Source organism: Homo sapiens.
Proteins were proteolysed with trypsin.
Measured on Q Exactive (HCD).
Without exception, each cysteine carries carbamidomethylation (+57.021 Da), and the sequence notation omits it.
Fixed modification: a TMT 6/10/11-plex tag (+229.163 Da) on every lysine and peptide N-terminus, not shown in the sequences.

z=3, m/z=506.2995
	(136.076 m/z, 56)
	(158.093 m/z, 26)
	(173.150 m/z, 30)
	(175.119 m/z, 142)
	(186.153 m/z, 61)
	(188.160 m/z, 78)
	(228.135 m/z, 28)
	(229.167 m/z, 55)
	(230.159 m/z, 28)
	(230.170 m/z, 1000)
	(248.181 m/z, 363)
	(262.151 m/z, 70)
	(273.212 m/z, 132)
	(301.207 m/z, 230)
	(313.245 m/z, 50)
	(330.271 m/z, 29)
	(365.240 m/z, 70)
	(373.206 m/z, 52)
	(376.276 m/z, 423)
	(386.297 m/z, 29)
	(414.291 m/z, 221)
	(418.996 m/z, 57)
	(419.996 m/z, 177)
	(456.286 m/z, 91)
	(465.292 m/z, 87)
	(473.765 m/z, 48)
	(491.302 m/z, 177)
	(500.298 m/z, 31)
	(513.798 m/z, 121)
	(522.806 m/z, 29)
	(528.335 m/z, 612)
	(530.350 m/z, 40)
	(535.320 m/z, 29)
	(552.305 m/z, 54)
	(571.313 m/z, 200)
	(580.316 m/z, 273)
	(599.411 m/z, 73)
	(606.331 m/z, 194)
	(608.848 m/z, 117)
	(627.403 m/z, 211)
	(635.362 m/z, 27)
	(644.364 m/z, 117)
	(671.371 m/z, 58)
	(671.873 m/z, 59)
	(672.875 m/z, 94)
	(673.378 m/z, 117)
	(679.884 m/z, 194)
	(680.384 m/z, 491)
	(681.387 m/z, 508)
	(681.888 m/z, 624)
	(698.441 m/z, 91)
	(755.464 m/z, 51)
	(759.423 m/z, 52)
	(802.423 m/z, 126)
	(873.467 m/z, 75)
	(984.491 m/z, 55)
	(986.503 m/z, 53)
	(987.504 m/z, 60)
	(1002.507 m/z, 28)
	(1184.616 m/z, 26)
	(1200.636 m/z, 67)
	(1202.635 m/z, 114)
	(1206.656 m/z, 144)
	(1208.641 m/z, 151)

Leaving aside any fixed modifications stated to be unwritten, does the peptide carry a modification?
No.

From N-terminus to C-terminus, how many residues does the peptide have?
The peptide is 10 residues long.

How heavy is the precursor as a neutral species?
Multiplying (m/z − 1.00728) by 3 gives a neutral mass of 1515.877 Da.

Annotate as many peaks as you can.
{"int(VAG)": 228.135, "tag ion": 230.170, "a1": 273.212, "b1": 301.207, "y4-NH3++": 373.206, "y1": 376.276, "a2": 386.297, "b2": 414.291, "b7++": 456.286, "y2": 491.302, "p-H2O+++": 500.298, "b8++": 513.798, "b3": 528.335, "y8++": 552.305, "b9++": 571.313, "a4": 599.411, "y3": 606.331, "y9++": 608.848, "b4": 627.403, "b5": 698.441, "b6": 755.464, "y5-NH3": 802.423, "y6-NH3": 873.467}

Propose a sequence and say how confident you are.
- AINVAGRDDK	0.99

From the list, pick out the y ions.
y1, y2, y3, y8 and y9.

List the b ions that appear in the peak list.
b1, b2, b3, b4, b5, b6, b7, b8 and b9.

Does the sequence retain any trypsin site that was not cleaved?
Missed cleavages: 1; C-terminal to R7.